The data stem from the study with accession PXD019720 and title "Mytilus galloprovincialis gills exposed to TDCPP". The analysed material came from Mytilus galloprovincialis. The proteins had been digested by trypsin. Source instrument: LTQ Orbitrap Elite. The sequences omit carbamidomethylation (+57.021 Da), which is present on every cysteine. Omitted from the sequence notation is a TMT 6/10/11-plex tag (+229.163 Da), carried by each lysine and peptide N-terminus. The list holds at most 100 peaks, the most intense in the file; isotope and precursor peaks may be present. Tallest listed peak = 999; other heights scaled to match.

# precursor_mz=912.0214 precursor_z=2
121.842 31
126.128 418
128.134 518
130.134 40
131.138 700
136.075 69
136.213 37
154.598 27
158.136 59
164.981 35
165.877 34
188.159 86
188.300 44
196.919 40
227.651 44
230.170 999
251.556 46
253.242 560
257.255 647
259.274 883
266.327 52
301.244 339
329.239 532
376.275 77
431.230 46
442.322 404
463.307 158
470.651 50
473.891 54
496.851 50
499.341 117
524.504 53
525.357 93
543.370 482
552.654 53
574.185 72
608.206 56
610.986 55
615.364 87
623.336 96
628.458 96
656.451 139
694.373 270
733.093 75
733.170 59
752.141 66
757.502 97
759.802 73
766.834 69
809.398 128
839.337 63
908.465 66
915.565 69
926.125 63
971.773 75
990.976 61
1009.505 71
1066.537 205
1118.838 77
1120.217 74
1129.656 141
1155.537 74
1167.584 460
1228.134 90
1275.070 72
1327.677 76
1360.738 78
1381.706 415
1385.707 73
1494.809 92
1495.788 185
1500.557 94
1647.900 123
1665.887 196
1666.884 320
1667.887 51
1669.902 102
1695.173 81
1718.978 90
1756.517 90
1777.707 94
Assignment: VITITGTVDACSK, confident
Modified residues: only the fixed ones
Theoretical neutral mass: 1822.0276 Da
Intensity explained: 55%
Bonds covered: 12 of 12
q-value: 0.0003
Organism: Mytilus galloprovincialis
Observed mass: 1822.028 Da
Residues the ladder does not order: none
Explained peaks: 126.128 [tag reporter], 128.134 [tag reporter], 130.134 [tag reporter], 131.138 [tag reporter], 230.170 [tag ion], 301.244 [a1], 329.239 [b1], 376.275 [y1], 442.322 [b2], 463.307 [y2], 525.357 [b3-H2O], 543.370 [b3], 623.336 [y3], 628.458 [a4], 656.451 [b4], 694.373 [y4], 757.502 [b5], 809.398 [y5], 908.465 [y6], 915.565 [b7], 1009.505 [y7], 1066.537 [y8], 1129.656 [b9], 1167.584 [y9], 1360.738 [b11], 1381.706 [y11], 1494.809 [y12]